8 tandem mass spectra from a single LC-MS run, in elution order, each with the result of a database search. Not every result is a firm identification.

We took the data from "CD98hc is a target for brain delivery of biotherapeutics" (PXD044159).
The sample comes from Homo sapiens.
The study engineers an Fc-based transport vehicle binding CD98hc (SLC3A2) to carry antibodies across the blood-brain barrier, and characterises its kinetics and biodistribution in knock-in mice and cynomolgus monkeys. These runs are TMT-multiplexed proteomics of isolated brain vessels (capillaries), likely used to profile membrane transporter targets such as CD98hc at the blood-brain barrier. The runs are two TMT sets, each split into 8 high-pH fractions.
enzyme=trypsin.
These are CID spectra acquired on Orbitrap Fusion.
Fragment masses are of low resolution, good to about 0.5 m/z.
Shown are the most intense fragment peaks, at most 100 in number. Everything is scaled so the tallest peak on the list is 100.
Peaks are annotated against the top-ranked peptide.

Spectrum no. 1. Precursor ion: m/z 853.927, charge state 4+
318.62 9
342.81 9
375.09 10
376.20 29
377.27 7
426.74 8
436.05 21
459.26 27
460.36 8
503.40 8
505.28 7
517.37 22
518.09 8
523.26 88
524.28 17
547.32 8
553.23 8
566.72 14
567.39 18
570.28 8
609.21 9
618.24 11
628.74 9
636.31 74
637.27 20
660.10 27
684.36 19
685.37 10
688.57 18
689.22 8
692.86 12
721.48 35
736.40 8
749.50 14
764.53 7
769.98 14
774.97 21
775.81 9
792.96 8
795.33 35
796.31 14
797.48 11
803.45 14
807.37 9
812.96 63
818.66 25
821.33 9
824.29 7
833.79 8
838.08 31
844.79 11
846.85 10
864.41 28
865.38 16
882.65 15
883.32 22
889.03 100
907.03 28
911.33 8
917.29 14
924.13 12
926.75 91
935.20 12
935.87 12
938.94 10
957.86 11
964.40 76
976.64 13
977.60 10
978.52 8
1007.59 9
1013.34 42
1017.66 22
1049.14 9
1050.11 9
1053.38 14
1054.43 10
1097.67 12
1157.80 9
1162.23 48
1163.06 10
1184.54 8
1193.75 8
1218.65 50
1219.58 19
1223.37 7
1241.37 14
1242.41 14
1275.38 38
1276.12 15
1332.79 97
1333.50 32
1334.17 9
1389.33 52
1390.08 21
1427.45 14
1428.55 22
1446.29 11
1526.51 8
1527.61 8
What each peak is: y3++ (318.62), y1 (376.20), y1 isotope (377.27), y2-H2O (505.28), y2 (523.26), y2 isotope (524.28), b4 (570.28), b11++ (628.74), y3 (636.31), y3 isotope (637.27), b12++ (692.86), b13++ (721.48), y4 (749.50), b14++ (769.98), b6 (795.33), b6 isotope (796.31), b15++ (818.66), a7 (824.29), b16-H2O++ (838.08), b16++ (846.85), y5 (864.41), y5 isotope (865.38), b19++ (1017.66), b20++ (1097.67), b21++ (1162.23), b22++ (1218.65), b23++ (1275.38), b24++ (1332.79), b25++ (1389.33)
Assignment: [TMT6plex]-GPEGPQGPP[Oxidation]GHQGPPGPDEC[Carbamidomethyl]EILDIIM[Oxidation]K[TMT6plex] (medium)
Measured neutral mass: 3411.679 Da

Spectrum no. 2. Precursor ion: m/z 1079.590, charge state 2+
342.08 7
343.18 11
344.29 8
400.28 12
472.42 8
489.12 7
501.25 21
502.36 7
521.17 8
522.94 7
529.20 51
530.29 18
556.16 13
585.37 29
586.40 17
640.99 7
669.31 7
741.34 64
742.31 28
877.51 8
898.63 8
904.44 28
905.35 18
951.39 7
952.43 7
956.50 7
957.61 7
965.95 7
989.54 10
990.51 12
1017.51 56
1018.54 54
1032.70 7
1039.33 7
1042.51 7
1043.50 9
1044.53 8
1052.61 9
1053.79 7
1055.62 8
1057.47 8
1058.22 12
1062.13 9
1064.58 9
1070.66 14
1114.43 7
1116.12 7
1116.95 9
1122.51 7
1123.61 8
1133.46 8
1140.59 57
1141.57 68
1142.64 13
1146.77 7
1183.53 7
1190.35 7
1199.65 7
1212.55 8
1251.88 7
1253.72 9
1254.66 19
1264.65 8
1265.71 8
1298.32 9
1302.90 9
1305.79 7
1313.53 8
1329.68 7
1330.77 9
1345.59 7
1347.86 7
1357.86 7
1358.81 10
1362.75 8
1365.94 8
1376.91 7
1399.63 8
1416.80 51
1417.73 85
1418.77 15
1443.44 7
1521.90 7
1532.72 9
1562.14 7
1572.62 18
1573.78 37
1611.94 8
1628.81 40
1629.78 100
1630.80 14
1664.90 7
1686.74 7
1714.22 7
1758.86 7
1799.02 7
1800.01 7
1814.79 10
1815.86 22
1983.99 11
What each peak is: y3-NH3 (342.08), b1 (343.18), b2 (400.28), y4 (472.42), a3 (501.25), y9++ (522.94), b3 (529.20), b3 isotope (530.29), y5 (585.37), b5 (741.34), b5 isotope (742.31), b6 (904.44), b6 isotope (905.35), a7 (989.54), b7 (1017.51), y9 (1044.53), p-H2O++ (1070.66), b8 (1114.43), y10-H2O (1123.61), y10 (1141.57), y10 isotope (1142.64), b9-H2O (1183.53), y11 (1254.66), b10-NH3 (1313.53), b10 (1330.77), y12-H2O (1399.63), y12 (1417.73), y12 isotope (1418.77), y13 (1532.72), b12 (1573.78), y14-H2O (1611.94), y14 (1629.78), y14 isotope (1630.80), b13 (1686.74), y15 (1758.86), y16 (1815.86), b16 (1983.99)
Assignment: [TMT6plex]-LGEPDYIPSQ[Deamidated]QDILLAR (low); or [TMT6plex]-LGEPDYIPSQQ[Deamidated]DILLAR (very low); or [TMT6plex]-LGEPDYIPSQQDILLAR via the M+1 peak (very low)
Source protein: Guanine nucleotide-binding protein subunit alpha-13 (GNA13, Q14344)
Species: Homo sapiens
Measured neutral mass: 2157.165 Da

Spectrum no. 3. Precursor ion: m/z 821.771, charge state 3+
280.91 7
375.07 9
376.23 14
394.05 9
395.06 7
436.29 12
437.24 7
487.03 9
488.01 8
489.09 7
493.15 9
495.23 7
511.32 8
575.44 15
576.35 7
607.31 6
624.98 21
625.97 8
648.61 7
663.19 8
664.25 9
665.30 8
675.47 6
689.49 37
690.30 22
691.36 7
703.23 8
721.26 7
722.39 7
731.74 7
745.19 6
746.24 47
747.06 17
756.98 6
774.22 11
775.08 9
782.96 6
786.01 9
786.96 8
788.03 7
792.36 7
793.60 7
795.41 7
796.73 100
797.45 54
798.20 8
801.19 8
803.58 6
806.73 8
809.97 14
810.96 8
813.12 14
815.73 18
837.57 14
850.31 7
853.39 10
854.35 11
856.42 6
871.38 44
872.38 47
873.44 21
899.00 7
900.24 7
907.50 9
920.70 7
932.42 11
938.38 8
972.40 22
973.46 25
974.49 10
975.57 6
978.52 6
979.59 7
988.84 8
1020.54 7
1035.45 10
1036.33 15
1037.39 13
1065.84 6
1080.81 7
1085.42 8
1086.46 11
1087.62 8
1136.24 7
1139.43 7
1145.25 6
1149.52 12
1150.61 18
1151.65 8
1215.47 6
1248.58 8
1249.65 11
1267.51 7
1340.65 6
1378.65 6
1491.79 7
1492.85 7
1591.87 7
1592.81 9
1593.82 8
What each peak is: y3 (375.07), y8++ (436.29), y9++ (487.03), a2 (493.15), b8++ (575.44), b9++ (624.98), b10++ (689.49), b4 (721.26), b11++ (746.24), y7 (774.22), b12++ (796.73), p-H2O+++ (815.73), y8-H2O (853.39), y8-NH3 (854.35), y8 (871.38), b6 (907.50), y9 (972.40), b7 (1020.54), b17-H2O++ (1035.45), y10 (1085.42), b8 (1149.52), b9 (1248.58), b12 (1591.87)
Assignment: [TMT6plex]-QYLSGELEVELTPQGTLAER via the M+1 peak (medium)
Measured neutral mass: 2462.291 Da (M+1 peak)

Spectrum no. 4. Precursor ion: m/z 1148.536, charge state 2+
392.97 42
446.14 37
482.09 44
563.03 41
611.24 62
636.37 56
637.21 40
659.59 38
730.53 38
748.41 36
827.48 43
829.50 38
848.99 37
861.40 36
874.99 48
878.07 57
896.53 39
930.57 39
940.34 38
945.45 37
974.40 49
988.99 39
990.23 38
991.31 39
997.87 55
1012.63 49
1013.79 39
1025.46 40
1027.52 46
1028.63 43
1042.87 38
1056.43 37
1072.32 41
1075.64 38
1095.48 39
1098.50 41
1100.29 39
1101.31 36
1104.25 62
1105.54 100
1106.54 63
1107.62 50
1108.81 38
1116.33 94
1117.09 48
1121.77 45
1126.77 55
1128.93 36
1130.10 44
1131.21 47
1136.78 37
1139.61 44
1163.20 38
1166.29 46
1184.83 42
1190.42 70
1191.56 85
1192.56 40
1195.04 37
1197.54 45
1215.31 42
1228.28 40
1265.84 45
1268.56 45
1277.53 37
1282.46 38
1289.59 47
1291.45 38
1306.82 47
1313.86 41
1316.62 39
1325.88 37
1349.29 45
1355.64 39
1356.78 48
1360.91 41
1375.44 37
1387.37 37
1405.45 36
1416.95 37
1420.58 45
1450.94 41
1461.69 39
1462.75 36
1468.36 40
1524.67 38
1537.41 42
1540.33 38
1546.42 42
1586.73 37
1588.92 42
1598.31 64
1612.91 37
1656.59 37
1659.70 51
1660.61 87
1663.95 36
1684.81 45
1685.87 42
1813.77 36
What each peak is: y3 (482.09), y4 (611.24), b3 (636.37), y6 (827.48), y7 (940.34), y8 (1027.52), b7 (1105.54), b7 isotope (1106.54), y9 (1190.42), b8 (1268.56), b9 (1355.64), y12 (1546.42), y13 (1659.70), b12 (1684.81), b12 isotope (1685.87), b13 (1813.77)
Assignment: [TMT6plex]-YQDLQLDYSLTDEFC[Carbamidomethyl]R via the M+1 peak (very low); or [TMT6plex]-YQ[Deamidated]DLQLDYSLTDEFC[Carbamidomethyl]R (very low); or [TMT6plex]-YQDLQ[Deamidated]LDYSLTDEFC[Carbamidomethyl]R (very low)
Measured neutral mass: 2295.057 Da (M+1 peak)

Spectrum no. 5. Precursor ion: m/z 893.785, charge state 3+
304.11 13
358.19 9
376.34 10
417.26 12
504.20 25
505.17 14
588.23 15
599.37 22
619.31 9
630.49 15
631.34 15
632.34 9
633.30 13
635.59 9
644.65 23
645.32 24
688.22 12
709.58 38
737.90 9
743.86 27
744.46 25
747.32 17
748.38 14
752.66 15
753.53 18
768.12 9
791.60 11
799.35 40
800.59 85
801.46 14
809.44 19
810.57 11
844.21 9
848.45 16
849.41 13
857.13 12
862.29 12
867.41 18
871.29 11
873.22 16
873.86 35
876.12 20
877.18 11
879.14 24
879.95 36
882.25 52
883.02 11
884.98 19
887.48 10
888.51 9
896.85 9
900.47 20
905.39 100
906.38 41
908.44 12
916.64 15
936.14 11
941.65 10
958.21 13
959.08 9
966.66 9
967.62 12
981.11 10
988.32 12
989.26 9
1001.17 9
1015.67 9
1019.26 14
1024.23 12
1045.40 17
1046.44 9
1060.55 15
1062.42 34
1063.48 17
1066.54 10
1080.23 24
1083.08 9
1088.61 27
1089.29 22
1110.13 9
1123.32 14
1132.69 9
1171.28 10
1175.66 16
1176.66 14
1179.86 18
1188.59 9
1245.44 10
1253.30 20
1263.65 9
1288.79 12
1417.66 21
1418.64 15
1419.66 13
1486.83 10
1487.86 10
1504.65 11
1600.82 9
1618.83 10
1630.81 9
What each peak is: y2 (304.11), b1 (358.19), y3 (417.26), y4 (504.20), b3 (599.37), y5 (633.30), b10++ (709.58), b11-H2O++ or y13-H2O++ (743.86), y6 (747.32), b5 (799.35), b12-H2O++ (800.59), b12++ (809.44), y7 (848.45), b6 (900.47), y8 (905.39), y8 isotope (906.38), b14++ (916.64), b16++ (1024.23), y9-NH3 (1045.40), y9-NH3 isotope (1046.44), b7 (1060.55), y9 (1062.42), y9 isotope (1063.48), b17++ (1088.61), y10 or b8 (1175.66), b19++ (1188.59), b20++ (1253.30), b10 (1417.66), b10 isotope (1418.64), b11 or y13 (1504.65)
Assignment: [TMT6plex]-QLQSLTC[Carbamidomethyl]DLESLR[Deamidated]GTNESLER (low); or [TMT6plex]-QLQSLTC[Carbamidomethyl]DLESLRGTN[Deamidated]ESLER (very low)
These differ only in where the modification sits.
Source protein: Glial fibrillary acidic protein (GFAP, P14136)
Species: Homo sapiens
Measured neutral mass: 2678.333 Da

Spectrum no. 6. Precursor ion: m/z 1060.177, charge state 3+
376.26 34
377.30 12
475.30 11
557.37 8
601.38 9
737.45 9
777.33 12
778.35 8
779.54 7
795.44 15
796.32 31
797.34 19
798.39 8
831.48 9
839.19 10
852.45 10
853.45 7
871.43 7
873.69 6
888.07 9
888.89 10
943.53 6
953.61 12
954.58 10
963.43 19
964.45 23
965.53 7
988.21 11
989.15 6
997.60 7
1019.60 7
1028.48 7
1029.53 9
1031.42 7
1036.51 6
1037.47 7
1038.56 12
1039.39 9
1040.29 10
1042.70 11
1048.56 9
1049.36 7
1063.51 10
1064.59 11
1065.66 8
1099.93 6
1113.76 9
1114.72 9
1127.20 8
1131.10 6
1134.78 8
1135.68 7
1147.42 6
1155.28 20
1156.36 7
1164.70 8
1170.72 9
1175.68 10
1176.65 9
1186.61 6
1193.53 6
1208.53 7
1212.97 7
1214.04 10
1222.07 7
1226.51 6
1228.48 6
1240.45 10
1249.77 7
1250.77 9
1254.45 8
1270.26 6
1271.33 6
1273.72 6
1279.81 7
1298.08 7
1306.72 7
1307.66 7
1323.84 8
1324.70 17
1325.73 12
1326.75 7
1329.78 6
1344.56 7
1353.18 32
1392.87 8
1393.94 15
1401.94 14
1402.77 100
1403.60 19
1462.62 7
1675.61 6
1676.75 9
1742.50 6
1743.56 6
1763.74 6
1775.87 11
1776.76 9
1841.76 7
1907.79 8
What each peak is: y1 (376.26), y1 isotope (377.30), y2 (475.30), b4 (557.37), y4 (737.45), b6 (777.33), b6 isotope (778.35), y5 (852.45), b16++ (888.07), b17++ or y6 (953.61), b8 (963.43), y7-H2O (1036.51), y7-NH3 (1037.47), b10 (1147.42), b25-H2O++ (1392.87), b25++ (1401.94), y10 (1403.60), b15 (1675.61)
Assignment: [TMT6plex]-GGNVGYGEPSDQADVVMSMTTDDFVK[TMT6plex] via the M+1 peak (low); or [TMT6plex]-GGNVGYGEPSDQ[Deamidated]ADVVMSMTTDDFVK[TMT6plex] (very low)
Measured neutral mass: 3177.509 Da (M+1 peak)

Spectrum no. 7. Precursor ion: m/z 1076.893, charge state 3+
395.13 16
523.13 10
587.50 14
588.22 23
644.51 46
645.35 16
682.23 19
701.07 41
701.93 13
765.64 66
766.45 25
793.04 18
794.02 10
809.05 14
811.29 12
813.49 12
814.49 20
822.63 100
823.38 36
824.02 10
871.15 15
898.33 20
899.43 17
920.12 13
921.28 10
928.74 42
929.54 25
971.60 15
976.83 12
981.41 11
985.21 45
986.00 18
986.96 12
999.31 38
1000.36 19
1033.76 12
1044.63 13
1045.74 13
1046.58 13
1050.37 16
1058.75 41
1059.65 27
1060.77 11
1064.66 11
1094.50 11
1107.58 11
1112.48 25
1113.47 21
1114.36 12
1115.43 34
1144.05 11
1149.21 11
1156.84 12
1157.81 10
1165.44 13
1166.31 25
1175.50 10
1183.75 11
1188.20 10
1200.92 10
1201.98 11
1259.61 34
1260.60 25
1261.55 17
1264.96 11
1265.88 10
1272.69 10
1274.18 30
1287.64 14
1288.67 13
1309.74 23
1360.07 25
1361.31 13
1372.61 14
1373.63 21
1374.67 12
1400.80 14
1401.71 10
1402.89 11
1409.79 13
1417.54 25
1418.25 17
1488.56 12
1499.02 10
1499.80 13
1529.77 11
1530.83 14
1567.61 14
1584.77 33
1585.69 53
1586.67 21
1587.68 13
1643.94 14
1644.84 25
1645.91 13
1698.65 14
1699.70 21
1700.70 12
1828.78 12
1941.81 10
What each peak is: y3 (395.13), b1 (587.50), b7++ (644.51), y6 (682.23), b8++ (701.07), b9++ (765.64), y14++ (793.04), y7 (811.29), y8 (898.33), b12-H2O++ (920.12), b12++ (928.74), y17++ (971.60), y9-H2O (981.41), b13++ (985.21), y9 (999.31), y9 isotope (1000.36), b14++ (1058.75), y10-H2O (1094.50), y10 (1112.48), y10 isotope (1113.47), b15++ (1115.43), b16++ (1166.31), y11 (1259.61), y11 isotope (1260.60), b18++ (1274.18), b7 (1287.64), b7 isotope (1288.67), b19++ (1309.74), b20++ (1360.07), y12 (1372.61), b8 (1400.80), b8 isotope (1401.71), b9 (1529.77), y14 (1584.77), b10 (1644.84), b10 isotope (1645.91), y15 (1699.70), y15 isotope (1700.70), y16 (1828.78), y17 (1941.81)
Assignment: [TMT6plex]-K[TMT6plex]LSEEEILEN[Deamidated]PDLFLTSEATDYGR (very low)
Measured neutral mass: 3227.657 Da

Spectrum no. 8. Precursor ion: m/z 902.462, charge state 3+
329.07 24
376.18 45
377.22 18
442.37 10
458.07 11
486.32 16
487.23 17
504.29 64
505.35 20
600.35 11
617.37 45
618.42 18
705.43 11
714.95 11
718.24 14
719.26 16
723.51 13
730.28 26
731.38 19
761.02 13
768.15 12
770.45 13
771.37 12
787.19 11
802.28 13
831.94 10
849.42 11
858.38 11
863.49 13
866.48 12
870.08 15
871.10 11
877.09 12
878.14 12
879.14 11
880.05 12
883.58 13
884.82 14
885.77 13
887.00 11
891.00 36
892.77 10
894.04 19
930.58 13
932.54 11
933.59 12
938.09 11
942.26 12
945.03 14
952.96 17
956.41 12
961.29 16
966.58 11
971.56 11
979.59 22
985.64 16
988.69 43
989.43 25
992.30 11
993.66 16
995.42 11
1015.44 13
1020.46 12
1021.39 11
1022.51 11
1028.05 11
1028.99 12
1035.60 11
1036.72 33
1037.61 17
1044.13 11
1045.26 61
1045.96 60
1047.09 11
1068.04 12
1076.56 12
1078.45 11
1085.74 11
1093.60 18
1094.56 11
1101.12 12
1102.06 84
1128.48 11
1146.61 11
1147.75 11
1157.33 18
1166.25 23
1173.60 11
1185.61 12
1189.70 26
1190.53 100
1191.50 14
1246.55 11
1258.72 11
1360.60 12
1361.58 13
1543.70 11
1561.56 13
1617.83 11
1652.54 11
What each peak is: b3 (329.07), y1 (376.18), y2-H2O (486.32), y2-NH3 (487.23), y2 (504.29), y2 isotope (505.35), y3-NH3 (600.35), y3 (617.37), y3 isotope (618.42), b6 (718.24), y6 (930.58), b18++ (952.96), b8 (961.29), b19-H2O++ (979.59), b19++ (988.69), b20++ (1045.26), b11 (1246.55), y10 (1258.72), b12 (1360.60), b12 isotope (1361.58)
Assignment: QEAFLENEDLGNSLGSAEALLQK[TMT6plex] (high)
PTMs: a TMT 6/10/11-plex tag on K23
Source protein: Spectrin alpha chain, erythrocytic 1 (SPTA1, P02549)
Species: Homo sapiens
Measured neutral mass: 2704.364 Da